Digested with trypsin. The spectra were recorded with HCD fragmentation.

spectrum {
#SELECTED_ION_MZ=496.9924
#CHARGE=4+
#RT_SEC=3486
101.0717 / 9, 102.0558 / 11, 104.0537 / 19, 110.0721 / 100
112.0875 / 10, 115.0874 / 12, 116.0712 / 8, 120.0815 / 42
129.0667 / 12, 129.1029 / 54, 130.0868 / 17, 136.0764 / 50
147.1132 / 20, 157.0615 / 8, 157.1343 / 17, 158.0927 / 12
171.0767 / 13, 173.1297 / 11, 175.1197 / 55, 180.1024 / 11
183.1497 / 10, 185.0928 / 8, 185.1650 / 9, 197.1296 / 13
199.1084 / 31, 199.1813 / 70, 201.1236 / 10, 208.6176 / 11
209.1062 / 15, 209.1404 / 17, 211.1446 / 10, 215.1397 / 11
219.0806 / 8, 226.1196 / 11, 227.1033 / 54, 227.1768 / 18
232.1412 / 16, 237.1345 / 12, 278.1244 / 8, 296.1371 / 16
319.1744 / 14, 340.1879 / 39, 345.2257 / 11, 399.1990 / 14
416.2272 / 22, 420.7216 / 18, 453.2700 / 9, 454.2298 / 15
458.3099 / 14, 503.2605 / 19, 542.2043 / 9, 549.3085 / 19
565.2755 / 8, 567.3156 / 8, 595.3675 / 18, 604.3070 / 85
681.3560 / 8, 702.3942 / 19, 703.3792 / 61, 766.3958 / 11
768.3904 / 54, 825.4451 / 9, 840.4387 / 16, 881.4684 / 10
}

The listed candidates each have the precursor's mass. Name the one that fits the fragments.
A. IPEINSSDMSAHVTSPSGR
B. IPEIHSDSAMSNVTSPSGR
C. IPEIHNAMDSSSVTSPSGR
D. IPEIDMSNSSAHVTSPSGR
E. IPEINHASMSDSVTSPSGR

The answer is IPEINSSDMSAHVTSPSGR, option A.

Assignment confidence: 99%
Peak assignments: imm(E) 102.06, imm(M) 104.05, imm(H) 110.07, imm(R-NH3) 112.09, y1-NH3 158.09, int VT-CO 173.13, y1 175.12, a2 183.15, int SP 185.09, int PE-CO 199.11, int VT 201.12, y4++ 208.62, int AH 209.11, int HV-CO 209.14, b2 211.14, int MS 219.08, int PE 227.10, y2 232.14, int HV 237.13, int SAH-H2O 278.12, int SAH 296.14, y3 319.17, b3 340.19, y4-NH3 399.20, y4 416.23, y8++ 420.72, b4 453.27, int PEIN 454.23, y5 503.26, b5-H2O 549.31, y11++ 565.28, b5 567.32, y6 604.31, y7 703.38, y8 840.44